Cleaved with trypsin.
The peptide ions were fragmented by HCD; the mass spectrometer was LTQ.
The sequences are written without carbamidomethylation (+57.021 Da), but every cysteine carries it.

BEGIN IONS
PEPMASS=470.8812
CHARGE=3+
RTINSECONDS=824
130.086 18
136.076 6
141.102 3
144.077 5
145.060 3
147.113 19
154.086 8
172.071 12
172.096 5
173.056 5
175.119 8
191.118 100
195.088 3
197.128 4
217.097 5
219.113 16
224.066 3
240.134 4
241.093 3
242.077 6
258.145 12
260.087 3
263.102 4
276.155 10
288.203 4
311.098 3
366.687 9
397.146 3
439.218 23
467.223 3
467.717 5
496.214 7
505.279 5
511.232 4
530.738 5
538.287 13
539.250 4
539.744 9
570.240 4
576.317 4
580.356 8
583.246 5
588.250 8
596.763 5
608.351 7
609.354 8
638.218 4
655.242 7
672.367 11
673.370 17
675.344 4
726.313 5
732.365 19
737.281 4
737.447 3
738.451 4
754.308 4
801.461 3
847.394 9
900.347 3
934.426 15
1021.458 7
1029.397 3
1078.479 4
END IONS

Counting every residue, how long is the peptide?
It has 13 residues.

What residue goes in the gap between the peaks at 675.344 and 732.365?
Between the peaks lies a gap of 57.021, matching glycine (G), for which the residue mass is 57.021.

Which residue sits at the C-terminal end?
Lysine (K)

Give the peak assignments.
191.118,a2
439.218,y3
147.113,y1
732.365,y6
130.086,y1-NH3
219.113,b2
934.426,y8
538.287,y4
172.071,internal NG
258.145,y2-H2O
276.155,y2
539.744,y10++
366.687,y6++
847.394,y7
588.250,y11-NH3++
1021.458,y9
136.076,Y immonium
242.077,internal SN[+0.9840]G-H2O
467.717,y8++
144.077,internal NG-CO
596.763,y11++
173.056,internal N[+0.9840]G
530.738,y10-H2O++
511.232,y9++
1078.479,y10
675.344,y5
145.060,internal GS
195.088,internal GH
260.087,internal SN[+0.9840]G
397.146,internal SN[+0.9840]GH

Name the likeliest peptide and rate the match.
1. AFNGSSN[+0.9840]GHVYEK - 99%

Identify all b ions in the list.
b2.

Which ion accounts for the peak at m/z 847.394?
At m/z 847.394: y7, corresponding to the last 7 residues (NGHVYEK), charge 1+.

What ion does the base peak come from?
The ion at m/z 191.118 is a2, corresponding to the first 2 residues (AF), charge 1+, minus CO.